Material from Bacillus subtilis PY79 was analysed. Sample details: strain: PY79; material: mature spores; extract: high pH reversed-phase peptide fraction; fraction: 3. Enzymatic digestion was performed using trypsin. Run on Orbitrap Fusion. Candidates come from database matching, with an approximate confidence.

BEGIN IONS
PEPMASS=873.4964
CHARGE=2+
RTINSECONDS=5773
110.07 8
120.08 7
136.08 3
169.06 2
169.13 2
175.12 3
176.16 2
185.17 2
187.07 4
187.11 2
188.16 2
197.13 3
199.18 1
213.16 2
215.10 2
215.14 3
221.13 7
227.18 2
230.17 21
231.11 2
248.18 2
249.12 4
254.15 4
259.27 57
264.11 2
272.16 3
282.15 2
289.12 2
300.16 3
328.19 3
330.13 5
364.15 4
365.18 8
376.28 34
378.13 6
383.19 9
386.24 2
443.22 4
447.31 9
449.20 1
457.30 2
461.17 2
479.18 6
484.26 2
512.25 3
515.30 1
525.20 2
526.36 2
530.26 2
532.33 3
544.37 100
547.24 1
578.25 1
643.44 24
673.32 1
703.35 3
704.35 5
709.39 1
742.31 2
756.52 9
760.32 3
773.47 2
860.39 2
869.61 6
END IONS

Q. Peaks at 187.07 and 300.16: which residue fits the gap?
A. The interval measures 113.09 and matches leucine or isoleucine (L/I), residue mass 113.08.

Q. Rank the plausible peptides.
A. EGLTFDDVLLVPAK(tmt)
Certainty: very strong
Not ruled out: none close

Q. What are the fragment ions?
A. {"immonium F": 120.08, "b(2)-H2O": 169.06, "int VP-CO": 169.13, "int VL-CO": 185.17, "b(2)": 187.07, "int DV-CO": 187.11, "int VP": 197.13, "int LL-CO": 199.18, "int VL": 213.16, "int DV": 215.10, "int LT": 215.14, "int TF-CO": 221.13, "int LL": 227.18, "tag ion": 230.17, "int TF-H2O": 231.11, "int TF": 249.12, "a(3)": 272.16, "b(3)-H2O": 282.15, "b(3)": 300.16, "int DVL": 328.19, "int DDV": 330.13, "int TFD": 364.15, "y(1)": 376.28, "int FDD": 378.13, "b(4)-H2O": 383.19, "int DDVL": 443.22, "y(2)": 447.31, "int TFDD": 479.18, "y(3)-H2O": 526.36, "b(5)-H2O": 530.26, "y(3)": 544.37, "y(4)": 643.44, "y(5)": 756.52, "b(7)-H2O": 760.32, "y(6)": 869.61}

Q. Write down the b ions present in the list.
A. b2 and b3.

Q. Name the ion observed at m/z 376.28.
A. Peak m/z 376.28 -> y(1): the last residue (K), charge 1+.

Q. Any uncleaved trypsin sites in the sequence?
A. There are none.

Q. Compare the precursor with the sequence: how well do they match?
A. The m/z calculates to 873.4980, so the error is -1.8 ppm.